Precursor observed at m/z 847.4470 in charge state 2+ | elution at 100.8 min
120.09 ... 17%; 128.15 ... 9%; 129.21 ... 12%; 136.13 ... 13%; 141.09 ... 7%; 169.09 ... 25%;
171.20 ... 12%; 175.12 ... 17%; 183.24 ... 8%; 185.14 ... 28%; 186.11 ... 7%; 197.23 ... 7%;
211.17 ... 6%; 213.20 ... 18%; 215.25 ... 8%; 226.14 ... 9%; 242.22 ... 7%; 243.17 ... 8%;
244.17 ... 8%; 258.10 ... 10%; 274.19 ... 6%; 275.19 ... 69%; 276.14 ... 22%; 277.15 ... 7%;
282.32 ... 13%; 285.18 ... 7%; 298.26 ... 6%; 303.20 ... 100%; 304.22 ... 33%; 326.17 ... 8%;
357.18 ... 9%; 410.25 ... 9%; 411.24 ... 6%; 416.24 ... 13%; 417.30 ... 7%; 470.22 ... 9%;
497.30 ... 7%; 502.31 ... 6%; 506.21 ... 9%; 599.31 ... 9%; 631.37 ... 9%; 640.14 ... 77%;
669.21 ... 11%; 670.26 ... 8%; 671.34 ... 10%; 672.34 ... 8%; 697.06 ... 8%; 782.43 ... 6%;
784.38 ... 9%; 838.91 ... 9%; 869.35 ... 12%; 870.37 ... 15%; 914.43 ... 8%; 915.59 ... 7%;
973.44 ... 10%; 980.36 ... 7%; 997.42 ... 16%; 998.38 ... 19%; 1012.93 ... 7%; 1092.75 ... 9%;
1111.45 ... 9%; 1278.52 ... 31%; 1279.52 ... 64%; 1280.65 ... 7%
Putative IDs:
#1 (+42.01)-LFIPAIQSIYSEDR (85%)
#2 something unlisted (15%)
Calculated monoisotopic mass: 1692.8723 Da; Precursor mass error: +4.2 ppm; Intensity explained: 43%; Backbone bonds with an ion: 8 of 13; Stretches of unproven order: L1-F2, P4-I6, S11-D13
Marked peaks:
- 175.12: y1
- 506.21: y4
- 669.21: y5
- 782.43: y6
- 869.35: y7
- 997.42: y8
- 1278.52: y11
- 640.14: y11++
- 303.20: b2
- 416.24: b3
- 980.36: y8-NH3
- 285.18: b2-H2O
- 128.15: a1
- 275.19: a2
- 120.09: imm(F)
- 136.13: imm(Y)

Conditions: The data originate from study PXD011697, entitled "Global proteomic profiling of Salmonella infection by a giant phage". This one is from Salmonella phage SPN3US. Sample conditions: material: cells; medium: M9CA medium with glucose. The digest was prepared with trypsin. Analysis was carried out on Orbitrap Fusion Lumos. Fragments were measured at unit resolution, so match them within 0.5 m/z.